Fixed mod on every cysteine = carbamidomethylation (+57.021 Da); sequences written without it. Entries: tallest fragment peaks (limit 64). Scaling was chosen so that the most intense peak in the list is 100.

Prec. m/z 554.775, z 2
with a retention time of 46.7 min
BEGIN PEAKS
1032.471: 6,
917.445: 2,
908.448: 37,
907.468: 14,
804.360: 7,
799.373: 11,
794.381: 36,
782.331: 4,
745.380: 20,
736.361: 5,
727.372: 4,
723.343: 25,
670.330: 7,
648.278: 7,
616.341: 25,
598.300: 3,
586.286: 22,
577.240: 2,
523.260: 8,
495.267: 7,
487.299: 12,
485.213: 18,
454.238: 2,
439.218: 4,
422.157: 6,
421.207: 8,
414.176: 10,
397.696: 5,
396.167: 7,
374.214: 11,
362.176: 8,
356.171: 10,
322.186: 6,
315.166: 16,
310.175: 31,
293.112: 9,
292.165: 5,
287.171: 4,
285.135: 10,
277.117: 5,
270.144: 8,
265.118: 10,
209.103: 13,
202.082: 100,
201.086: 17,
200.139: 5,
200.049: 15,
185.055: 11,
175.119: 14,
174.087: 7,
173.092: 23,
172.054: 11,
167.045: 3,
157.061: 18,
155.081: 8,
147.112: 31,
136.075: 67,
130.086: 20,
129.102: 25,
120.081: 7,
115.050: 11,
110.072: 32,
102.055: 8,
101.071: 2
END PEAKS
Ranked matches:
1) SNIAHFEYK | almost certain
Modified residues: none; Calculated monoisotopic mass: 1107.5349 Da; Explained intensity: 69%; Backbone bonds with an ion: 7 of 8; Order not shown by the fragments: S1-N2
Fragment assignments: y1 = 147.112, y2 = 310.175, y3 = 439.218, y4 = 586.286, y5 = 723.343, y5++ = 362.176, y6 = 794.381, y6++ = 397.696, y7 = 907.468, y7++ = 454.238, b2 = 202.082, b3 = 315.166, b5 = 523.260, b6 = 670.330, b7 = 799.373, y1-H2O = 129.102, y1-NH3 = 130.086, y2-H2O = 292.165, y3-H2O = 421.207, y4-NH3++ = 285.135, b2-NH3 = 185.055, a2 = 174.087, a3 = 287.171, a5 = 495.267, AH internal = 209.103, EY-CO internal = 265.118, FE internal = 277.117, EY internal = 293.112, IAH internal = 322.186, AHF internal = 356.171, HFE-H2O internal = 396.167, HFE internal = 414.176, AHFE internal = 485.213, HFEY internal = 577.240, Imm-E = 102.055, Imm-H = 110.072, Imm-F = 120.081, Imm-Y = 136.075

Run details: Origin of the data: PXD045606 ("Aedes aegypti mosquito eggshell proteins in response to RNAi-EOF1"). Species: Aedes aegypti aegypti. Experimental condition: material: eggshell from mature ovarian follicles; extract: 6 M guanidine hydrochloride extraction, gel band; time: 4 days after blood meal. Protease for the digest: trypsin. Measured on Q Exactive Plus.